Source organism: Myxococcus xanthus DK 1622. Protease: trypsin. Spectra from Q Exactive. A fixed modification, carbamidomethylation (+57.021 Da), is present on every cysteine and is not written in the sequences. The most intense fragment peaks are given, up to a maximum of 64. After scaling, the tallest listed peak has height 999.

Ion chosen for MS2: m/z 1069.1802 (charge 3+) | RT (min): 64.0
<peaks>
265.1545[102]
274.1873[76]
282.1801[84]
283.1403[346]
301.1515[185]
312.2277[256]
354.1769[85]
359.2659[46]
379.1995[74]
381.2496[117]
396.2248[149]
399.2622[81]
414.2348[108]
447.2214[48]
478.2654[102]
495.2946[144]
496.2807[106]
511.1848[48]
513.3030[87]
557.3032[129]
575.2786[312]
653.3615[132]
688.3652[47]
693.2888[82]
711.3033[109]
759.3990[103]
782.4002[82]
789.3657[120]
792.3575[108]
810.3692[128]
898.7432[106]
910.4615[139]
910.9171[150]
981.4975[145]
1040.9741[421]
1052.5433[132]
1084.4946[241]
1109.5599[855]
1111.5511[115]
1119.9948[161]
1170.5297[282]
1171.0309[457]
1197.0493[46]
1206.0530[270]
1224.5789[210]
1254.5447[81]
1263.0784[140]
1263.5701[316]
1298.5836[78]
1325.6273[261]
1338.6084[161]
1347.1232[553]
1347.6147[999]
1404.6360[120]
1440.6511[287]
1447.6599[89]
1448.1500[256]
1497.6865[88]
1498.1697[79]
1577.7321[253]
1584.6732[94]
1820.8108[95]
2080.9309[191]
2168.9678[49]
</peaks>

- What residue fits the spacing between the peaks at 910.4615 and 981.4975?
  A gap of 71.0360 fits alanine (A), residue mass 71.0371.

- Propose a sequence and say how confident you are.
  1. VLVSNPANATASPYGWHDTN(deam)GAAGAEYTTLR | 99%

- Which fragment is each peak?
  283.1403 = int(NPA); 301.1515 = int(VSN); 312.2277 = b3; 354.1769 = int(PANA); 381.2496 = b4-H2O; 399.2622 = b4; 414.2348 = int(LVSN); 447.2214 = y8-NH3^2; 495.2946 = b5-H2O; 496.2807 = b5-NH3; 513.3030 = b5; 653.3615 = y5; 782.4002 = y6; 789.3657 = y15^2; 910.4615 = y8; 910.9171 = y17^2; 981.4975 = y9; 1040.9741 = y19^2; 1052.5433 = y10; 1084.4946 = y20^2; 1109.5599 = y11; 1119.9948 = y21^2; 1170.5297 = y22^2; 1171.0309 = y22^2 isotope; 1197.0493 = y23-H2O^2; 1206.0530 = y23^2; 1224.5789 = y12; 1254.5447 = y24-NH3^2; 1263.0784 = y24^2; 1263.5701 = y24^2 isotope; 1298.5836 = y25^2; 1325.6273 = y13; 1338.6084 = y26-NH3^2; 1347.1232 = y26^2; 1347.6147 = y26^2 isotope; 1440.6511 = y14; 1447.6599 = y28^2; 1448.1500 = y28^2 isotope; 1577.7321 = y15; 1820.8108 = y17; 2080.9309 = y19

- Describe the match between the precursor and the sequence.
  The calculated m/z is 1069.1777, so the error is +2.4 ppm.